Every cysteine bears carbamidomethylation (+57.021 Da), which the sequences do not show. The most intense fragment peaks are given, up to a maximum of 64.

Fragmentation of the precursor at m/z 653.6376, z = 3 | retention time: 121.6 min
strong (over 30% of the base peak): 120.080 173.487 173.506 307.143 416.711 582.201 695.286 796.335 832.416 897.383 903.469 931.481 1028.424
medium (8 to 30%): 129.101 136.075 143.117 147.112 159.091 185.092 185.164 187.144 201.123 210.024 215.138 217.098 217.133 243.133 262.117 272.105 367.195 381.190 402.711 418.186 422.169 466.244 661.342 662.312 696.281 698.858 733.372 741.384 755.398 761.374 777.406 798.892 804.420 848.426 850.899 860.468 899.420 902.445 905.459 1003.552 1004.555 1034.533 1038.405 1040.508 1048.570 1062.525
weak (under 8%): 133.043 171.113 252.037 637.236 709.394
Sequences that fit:
1. TCRPFVAVMTTLCDCK (prob. 99%)
Mods: only the fixed ones
Formula: C81H135N23O25S4
Matched intensity: 58%
Bond coverage: 12 of 15
Protein match: E3 ubiquitin-protein ligase RNF213 (Rnf213, E9Q555)
Precursor neutral mass: 1957.891 Da
Ions assigned: 120.08 -> Imm-F | 129.10 -> y1-H2O | 133.04 -> Imm-C(cam) | 143.12 -> int(VA-CO) | 147.11 -> y1 | 171.11 -> int(VA) | 187.14 -> int(TL-CO) | 215.14 -> int(TL) | 307.14 -> y2 | 381.19 -> b6^2 | 416.71 -> b7^2 | 418.19 -> b3 | 422.17 -> y3 | 466.24 -> b8^2 | 582.20 -> y4 | 662.31 -> b5 | 695.29 -> y5 | 761.37 -> b6 | 796.34 -> y6 | 804.42 -> a7 | 832.42 -> b7 | 897.38 -> y7 | 931.48 -> b8 | 1028.42 -> y8 | 1034.53 -> a9 | 1062.53 -> b9

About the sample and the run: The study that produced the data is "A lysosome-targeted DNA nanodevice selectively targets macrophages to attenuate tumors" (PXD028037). The sample material stems from Mus musculus. Protease used: trypsin. Run on Orbitrap Fusion Lumos, fragmented with HCD.